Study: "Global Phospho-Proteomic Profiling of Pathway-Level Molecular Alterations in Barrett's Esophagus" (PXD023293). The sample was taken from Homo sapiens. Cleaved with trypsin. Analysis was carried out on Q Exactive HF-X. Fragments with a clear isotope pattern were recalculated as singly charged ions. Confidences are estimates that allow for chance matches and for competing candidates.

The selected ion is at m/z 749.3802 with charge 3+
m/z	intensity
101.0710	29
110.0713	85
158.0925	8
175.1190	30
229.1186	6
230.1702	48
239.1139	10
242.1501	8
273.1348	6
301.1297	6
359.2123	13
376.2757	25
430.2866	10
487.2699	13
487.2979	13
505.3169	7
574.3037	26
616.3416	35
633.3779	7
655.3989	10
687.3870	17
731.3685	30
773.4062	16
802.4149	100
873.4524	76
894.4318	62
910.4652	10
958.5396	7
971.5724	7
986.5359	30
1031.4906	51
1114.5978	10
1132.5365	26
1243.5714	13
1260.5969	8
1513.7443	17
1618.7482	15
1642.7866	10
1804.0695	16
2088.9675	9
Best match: [TMT6plex]-EQSLDALQTHYDELQAR [confident]
PTMs: a TMT 6/10/11-plex tag on the N-terminus | Formula: C93[13C]4H153N26[15N]O34 | Theoretical neutral mass: 2245.1178 Da | Error: +0.4 ppm | Intensity explained: 83% | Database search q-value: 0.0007 | Order not shown by the fragments: L14-A16
Matched peaks: 802.4149 (b5); 110.0713 (Imm-H); 873.4524 (b6); 894.4318 (y7); 1031.4906 (y8); 230.1702 (tag ion); 616.3416 (y5); 986.5359 (b7); 175.1190 (y1); 731.3685 (y6); 101.0710 (Imm-Q); 574.3037 (b3); 1132.5365 (y9); 687.3870 (b4); 487.2979 (y4); 487.2699 (b2); 359.2123 (b1); 1243.5714 (y10-NH3); 239.1139 (internal-TH); 1114.5978 (b8); 1260.5969 (y10); 242.1501 (internal-LQ); 158.0925 (y1-NH3); 958.5396 (a7); 229.1186 (internal-LD); 273.1348 (internal-HY-CO); 301.1297 (internal-HY)